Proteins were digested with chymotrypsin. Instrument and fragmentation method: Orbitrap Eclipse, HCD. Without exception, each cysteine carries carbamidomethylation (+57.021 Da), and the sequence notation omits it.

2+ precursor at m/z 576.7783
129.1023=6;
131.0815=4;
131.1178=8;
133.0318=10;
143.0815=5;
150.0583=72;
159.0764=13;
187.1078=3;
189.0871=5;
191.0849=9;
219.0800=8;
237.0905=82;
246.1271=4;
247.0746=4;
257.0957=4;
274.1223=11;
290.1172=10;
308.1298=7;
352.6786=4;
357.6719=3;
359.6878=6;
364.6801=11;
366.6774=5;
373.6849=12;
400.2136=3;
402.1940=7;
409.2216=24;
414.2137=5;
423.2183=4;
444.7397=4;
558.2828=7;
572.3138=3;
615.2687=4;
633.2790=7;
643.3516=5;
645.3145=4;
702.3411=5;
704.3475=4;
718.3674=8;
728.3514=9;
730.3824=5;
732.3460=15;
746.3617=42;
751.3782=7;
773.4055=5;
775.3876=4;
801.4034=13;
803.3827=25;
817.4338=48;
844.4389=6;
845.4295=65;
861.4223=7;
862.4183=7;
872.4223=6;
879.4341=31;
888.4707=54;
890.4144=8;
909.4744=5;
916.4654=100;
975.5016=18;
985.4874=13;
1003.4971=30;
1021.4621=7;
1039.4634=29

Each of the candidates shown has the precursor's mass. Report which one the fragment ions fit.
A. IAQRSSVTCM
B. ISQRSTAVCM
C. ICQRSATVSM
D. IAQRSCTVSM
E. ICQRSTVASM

E, sequence ICQRSTVASM. Matched b and y ion counts: 4 for A, 4 for B, 10 for C, 5 for D and 15 for E.

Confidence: firm
Annotated peaks:
131.0815	internal AS-CO
150.0583	y1+
159.0764	internal AS
189.0871	internal ST
219.0800	y2-H2O+
237.0905	y2+
246.1271	a2+
274.1223	b2+
290.1172	y3-H2O+
308.1298	y3+
364.6801	b6-H2O++
373.6849	b6++
414.2137	b7-H2O++
423.2183	b7++
558.2828	b4+
645.3145	b5+
718.3674	a6+
728.3514	b6-H2O+
746.3617	b6+
751.3782	y7+
817.4338	a7+
845.4295	b7+
861.4223	y8-H2O+
862.4183	y8-H2O+ M+1
879.4341	y8+
888.4707	a8+
916.4654	b8+
975.5016	a9+
985.4874	b9-H2O+
1003.4971	b9+
1021.4621	y9-H2O+
1039.4634	y9+